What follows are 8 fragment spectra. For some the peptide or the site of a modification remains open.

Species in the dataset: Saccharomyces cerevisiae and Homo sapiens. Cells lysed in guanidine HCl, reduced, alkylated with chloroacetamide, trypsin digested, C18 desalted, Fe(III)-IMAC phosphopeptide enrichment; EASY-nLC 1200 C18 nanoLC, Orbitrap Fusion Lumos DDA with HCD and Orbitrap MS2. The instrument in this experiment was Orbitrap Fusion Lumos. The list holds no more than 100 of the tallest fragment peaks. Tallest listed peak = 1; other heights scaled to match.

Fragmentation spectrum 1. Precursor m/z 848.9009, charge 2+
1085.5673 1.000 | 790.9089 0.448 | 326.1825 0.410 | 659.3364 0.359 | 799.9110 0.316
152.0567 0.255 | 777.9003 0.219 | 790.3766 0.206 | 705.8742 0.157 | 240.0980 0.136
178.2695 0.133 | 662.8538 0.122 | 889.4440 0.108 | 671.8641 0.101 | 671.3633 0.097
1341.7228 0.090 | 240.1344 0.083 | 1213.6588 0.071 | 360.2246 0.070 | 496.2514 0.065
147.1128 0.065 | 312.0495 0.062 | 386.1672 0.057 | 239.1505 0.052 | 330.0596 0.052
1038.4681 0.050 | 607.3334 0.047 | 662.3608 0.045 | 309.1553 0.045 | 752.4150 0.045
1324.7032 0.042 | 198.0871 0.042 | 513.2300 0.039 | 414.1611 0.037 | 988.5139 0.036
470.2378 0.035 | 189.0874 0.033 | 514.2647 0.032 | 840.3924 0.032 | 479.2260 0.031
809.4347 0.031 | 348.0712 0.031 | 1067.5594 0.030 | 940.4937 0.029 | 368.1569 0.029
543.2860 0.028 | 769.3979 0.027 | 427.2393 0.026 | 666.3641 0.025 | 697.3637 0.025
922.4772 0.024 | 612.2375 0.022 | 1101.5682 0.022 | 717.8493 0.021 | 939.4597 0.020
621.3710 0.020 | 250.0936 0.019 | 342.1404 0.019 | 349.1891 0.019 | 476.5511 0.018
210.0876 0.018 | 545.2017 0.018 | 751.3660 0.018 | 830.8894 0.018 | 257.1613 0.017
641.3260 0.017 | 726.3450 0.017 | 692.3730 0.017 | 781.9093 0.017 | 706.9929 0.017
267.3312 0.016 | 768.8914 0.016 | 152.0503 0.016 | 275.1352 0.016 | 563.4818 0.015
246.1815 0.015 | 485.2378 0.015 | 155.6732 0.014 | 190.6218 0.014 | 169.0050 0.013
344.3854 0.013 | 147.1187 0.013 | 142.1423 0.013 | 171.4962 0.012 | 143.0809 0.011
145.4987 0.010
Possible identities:
1. STS[+79.9663]QKPVVMPSDNVK	0.95
Annotation: 147.1128 -> y1 | 189.0874 -> b2 | 246.1815 -> y2 | 257.1613 -> int QK | 360.2246 -> y3 | 386.1672 -> b4-H3PO4 | 414.1611 -> int PSDN | 427.2393 -> int PVVM | 513.2300 -> int PSDNV | 514.2647 -> b5-H3PO4 | 543.2860 -> y10 2+ | 607.3334 -> y11 2+ | 612.2375 -> b5 | 641.3260 -> y6-H2O | 659.3364 -> y6 | 662.3608 -> y12-H2O 2+ | 662.8538 -> y12-NH3 2+ | 671.3633 -> y12 2+ | 671.8641 -> y12 2+ 13C | 705.8742 -> y13-H3PO4 2+ | 790.3766 -> y7 | 799.9110 -> precursor-H3PO4 2+ | 840.3924 -> precursor-NH3 2+ | 889.4440 -> y8 | 940.4937 -> b9-H3PO4 | 988.5139 -> y9 | 1038.4681 -> b9 | 1067.5594 -> y10-H2O | 1085.5673 -> y10 | 1213.6588 -> y11 | 1324.7032 -> y12-NH3 | 1341.7228 -> y12

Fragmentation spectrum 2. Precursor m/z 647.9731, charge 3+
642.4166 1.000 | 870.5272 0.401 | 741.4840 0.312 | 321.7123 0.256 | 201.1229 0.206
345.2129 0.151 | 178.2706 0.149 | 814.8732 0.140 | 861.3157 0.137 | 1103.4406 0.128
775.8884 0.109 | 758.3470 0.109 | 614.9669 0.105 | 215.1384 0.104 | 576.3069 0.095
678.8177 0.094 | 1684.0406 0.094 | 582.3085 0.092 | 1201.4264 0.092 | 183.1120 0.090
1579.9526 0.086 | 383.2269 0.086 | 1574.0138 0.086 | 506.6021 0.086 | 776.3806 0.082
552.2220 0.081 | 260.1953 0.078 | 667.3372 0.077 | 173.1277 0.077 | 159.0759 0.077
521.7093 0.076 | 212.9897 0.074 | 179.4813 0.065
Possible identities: unidentified

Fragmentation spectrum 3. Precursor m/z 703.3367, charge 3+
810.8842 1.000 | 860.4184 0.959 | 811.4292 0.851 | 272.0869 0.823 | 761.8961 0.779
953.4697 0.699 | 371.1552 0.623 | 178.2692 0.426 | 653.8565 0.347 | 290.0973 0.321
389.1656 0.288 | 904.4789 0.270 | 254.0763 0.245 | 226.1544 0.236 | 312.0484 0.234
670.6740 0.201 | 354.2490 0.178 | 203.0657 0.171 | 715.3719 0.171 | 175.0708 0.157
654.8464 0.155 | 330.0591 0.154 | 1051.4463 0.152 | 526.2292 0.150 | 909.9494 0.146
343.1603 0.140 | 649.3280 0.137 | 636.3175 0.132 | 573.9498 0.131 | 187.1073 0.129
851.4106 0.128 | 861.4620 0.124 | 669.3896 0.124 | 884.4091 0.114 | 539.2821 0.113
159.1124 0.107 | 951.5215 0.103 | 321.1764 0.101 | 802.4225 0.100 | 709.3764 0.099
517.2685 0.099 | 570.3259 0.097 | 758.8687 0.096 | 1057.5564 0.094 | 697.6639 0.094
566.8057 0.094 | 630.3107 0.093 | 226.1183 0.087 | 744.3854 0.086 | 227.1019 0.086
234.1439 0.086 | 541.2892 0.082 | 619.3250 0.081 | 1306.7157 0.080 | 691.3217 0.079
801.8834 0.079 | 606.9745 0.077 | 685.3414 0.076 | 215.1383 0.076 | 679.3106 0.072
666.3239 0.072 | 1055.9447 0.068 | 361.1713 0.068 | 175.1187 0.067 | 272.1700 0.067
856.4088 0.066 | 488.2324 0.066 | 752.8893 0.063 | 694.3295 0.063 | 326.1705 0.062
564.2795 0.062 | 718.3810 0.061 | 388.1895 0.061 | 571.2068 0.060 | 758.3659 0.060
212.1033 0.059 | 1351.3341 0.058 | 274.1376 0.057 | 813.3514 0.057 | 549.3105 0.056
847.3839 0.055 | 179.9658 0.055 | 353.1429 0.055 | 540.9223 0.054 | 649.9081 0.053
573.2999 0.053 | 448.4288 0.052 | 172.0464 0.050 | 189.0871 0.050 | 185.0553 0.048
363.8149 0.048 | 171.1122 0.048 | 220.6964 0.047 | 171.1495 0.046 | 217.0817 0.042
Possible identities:
1. DSSVVSEPKKPSFT[+79.9663]FASSK	0.50
2. DSSVVSEPKKPS[+79.9663]FTFASSK	0.45
The fragments leave the site open.
Annotation (best match): 159.1124 -> int SV-CO | 175.0708 -> a2 | 185.0553 -> b2-H2O | 187.1073 -> int SV | 189.0871 -> int SE-CO | 203.0657 -> b2 | 217.0817 -> int SE | 226.1544 -> int PK | 227.1019 -> int EP | 234.1439 -> y2 | 272.0869 -> b3-H2O | 274.1376 -> int SSV | 290.0973 -> b3 | 321.1764 -> y3 | 354.2490 -> int PKK | 361.1713 -> a4 | 371.1552 -> b4-H2O | 389.1656 -> b4 | 488.2324 -> b5 | 526.2292 -> y9 2+ | 539.2821 -> y5 | 541.2892 -> y10-H3PO4 2+ | 606.9745 -> y16 3+ | 653.8565 -> y12-H3PO4 2+ | 670.6740 -> precursor-H3PO4 3+ | 694.3295 -> y12-NH3 2+ | 697.6639 -> precursor-NH3 3+ | 718.3810 -> y13-H3PO4 2+ | 758.3659 -> y13-H2O 2+ | 758.8687 -> y13-H2O 2+ 13C | 761.8961 -> y14-H3PO4 2+ | 801.8834 -> y14-H2O 2+ | 810.8842 -> y14 2+ | 811.4292 -> y15-H3PO4 2+ | 851.4106 -> y15-H2O 2+ | 860.4184 -> y15 2+ | 904.4789 -> y17-H3PO4 2+ | 909.9494 -> y16 2+ | 953.4697 -> y17 2+ | 1051.4463 -> y9 | 1057.5564 -> b10 | 1306.7157 -> y12-H3PO4

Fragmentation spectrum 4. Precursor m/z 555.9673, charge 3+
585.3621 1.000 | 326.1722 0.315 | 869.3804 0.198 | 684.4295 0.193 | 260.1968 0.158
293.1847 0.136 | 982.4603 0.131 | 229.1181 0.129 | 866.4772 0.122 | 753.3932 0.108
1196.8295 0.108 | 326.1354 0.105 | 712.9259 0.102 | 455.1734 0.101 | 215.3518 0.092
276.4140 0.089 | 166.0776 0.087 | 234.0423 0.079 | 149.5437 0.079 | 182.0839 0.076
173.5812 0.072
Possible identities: none found

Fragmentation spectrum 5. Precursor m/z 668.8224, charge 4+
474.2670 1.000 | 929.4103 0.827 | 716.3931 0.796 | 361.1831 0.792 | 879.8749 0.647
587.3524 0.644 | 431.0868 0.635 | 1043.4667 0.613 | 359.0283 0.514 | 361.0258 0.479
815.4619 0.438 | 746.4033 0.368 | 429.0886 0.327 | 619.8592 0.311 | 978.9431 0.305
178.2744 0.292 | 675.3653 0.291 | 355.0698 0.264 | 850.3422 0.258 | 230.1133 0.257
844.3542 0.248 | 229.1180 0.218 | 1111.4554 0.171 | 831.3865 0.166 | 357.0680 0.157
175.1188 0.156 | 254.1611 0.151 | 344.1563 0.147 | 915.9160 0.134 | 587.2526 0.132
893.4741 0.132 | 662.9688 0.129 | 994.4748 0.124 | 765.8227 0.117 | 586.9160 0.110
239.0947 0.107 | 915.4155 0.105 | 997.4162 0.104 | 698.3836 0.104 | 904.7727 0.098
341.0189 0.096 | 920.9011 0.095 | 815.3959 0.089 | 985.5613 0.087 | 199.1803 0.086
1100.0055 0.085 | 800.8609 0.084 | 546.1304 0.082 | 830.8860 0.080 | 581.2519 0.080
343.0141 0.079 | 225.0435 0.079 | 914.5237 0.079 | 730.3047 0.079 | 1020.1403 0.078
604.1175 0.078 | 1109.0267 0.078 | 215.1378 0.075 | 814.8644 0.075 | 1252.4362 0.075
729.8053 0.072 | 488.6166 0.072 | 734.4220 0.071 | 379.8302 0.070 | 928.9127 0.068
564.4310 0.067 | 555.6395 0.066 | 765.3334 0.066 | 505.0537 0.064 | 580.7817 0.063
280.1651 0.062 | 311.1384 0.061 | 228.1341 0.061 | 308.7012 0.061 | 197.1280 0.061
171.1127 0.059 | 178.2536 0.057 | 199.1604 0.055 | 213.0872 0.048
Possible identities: no confident match

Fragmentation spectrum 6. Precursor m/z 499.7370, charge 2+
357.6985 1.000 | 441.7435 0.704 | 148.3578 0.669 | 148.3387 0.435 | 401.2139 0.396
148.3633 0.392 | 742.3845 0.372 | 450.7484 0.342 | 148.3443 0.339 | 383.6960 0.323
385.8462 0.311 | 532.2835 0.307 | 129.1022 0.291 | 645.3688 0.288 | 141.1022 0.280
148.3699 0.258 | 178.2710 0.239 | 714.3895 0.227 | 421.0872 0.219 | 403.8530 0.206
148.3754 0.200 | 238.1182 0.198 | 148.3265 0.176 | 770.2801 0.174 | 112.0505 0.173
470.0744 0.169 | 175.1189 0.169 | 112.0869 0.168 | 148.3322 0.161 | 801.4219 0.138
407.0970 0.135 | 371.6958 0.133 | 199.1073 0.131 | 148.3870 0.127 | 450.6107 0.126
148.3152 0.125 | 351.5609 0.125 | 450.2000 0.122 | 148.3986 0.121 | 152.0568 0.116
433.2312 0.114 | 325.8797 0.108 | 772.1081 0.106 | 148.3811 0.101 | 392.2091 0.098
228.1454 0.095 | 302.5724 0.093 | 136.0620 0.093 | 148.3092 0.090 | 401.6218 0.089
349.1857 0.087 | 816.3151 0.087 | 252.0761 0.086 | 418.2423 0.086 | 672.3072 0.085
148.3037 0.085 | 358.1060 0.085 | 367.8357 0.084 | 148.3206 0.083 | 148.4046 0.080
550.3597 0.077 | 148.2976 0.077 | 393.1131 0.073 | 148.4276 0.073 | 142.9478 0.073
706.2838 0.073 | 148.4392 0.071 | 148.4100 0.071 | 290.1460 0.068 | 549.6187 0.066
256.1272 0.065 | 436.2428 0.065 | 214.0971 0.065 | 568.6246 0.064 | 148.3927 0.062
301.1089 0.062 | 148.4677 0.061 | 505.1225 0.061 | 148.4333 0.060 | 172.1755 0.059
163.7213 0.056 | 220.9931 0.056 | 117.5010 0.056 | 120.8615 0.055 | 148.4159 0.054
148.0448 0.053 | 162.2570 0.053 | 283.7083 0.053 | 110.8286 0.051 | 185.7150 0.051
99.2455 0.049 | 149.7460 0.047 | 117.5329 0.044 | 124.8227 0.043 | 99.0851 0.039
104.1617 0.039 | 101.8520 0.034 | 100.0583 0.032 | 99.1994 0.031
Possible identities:
1. VSS[+79.9663]LNKDR	0.98
Annotation: 112.0869 -> imm R-NH3 | 175.1189 -> y1 | 256.1272 -> b3-H3PO4 | 290.1460 -> y2 | 357.6985 -> y6-H3PO4 2+ | 401.2139 -> y3-NH3 | 418.2423 -> y3 | 450.2000 -> y7 2+ | 450.7484 -> precursor-H3PO4 2+ | 532.2835 -> y4 | 645.3688 -> y5 | 714.3895 -> y6-H3PO4 | 801.4219 -> y7-H3PO4

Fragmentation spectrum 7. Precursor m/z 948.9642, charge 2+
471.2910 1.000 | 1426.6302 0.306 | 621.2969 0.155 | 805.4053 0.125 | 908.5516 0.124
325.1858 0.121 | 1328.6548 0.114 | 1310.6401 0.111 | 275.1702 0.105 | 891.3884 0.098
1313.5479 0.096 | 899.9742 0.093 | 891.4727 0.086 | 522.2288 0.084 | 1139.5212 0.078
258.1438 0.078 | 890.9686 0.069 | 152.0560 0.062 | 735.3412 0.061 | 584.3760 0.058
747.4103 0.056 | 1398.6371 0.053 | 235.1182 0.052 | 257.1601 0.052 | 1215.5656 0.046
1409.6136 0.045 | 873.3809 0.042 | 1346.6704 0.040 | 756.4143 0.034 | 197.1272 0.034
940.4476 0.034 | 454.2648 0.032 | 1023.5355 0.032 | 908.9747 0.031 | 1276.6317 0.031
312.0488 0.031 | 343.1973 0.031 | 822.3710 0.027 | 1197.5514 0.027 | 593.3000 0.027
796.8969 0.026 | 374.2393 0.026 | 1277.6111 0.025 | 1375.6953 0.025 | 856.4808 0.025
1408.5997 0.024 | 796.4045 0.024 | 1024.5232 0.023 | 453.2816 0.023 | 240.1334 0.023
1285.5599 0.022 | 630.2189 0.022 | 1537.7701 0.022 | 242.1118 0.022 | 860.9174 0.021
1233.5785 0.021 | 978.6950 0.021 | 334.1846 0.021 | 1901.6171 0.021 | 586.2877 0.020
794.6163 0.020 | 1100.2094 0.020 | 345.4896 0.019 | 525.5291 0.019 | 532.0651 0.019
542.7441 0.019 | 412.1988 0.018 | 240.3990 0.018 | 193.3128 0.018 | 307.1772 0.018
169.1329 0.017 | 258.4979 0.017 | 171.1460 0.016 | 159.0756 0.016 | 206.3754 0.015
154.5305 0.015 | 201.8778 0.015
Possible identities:
1. SAEPHVNSS[+79.9663]PNLIPVQK	0.98
Annotation: 159.0756 -> b2 | 169.1329 -> int PV-CO | 197.1272 -> int PV | 235.1182 -> int PH | 257.1601 -> y2-H2O | 258.1438 -> y2-NH3 | 275.1702 -> y2 | 325.1858 -> int PNL | 334.1846 -> int PHV | 374.2393 -> y3 | 453.2816 -> y4-H2O | 454.2648 -> y4-NH3 | 471.2910 -> y4 | 522.2288 -> b5 | 584.3760 -> y5 | 593.3000 -> a6 | 621.2969 -> b6 | 735.3412 -> b7 | 756.4143 -> y14-H3PO4 2+ | 796.4045 -> y14-H2O 2+ | 796.8969 -> y14-NH3 2+ | 805.4053 -> y14 2+ | 822.3710 -> b8 | 860.9174 -> y15-H2O 2+ | 891.3884 -> b9-H3PO4 | 899.9742 -> precursor-H3PO4 2+ | 908.5516 -> y8 | 940.4476 -> precursor-NH3 2+ | 1215.5656 -> b12-H3PO4 | 1276.6317 -> y11 | 1285.5599 -> a12 | 1313.5479 -> b12 | 1328.6548 -> b13-H3PO4 | 1375.6953 -> y12 | 1398.6371 -> a13 | 1409.6136 -> b13-NH3 | 1426.6302 -> b13

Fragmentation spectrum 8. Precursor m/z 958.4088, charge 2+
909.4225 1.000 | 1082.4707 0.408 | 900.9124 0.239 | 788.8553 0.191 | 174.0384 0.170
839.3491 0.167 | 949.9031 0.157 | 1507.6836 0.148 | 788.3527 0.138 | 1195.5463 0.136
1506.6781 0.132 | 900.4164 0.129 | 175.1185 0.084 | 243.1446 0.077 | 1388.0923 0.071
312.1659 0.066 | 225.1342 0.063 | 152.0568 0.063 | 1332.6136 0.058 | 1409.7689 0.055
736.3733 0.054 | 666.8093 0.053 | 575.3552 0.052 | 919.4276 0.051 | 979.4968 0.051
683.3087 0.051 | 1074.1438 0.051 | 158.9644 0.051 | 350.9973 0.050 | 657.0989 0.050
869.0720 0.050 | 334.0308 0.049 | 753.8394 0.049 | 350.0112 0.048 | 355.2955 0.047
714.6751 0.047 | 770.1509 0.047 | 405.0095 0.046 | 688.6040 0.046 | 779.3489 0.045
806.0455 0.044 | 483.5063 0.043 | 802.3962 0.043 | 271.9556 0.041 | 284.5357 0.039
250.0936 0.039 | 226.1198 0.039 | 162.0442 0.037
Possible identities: none found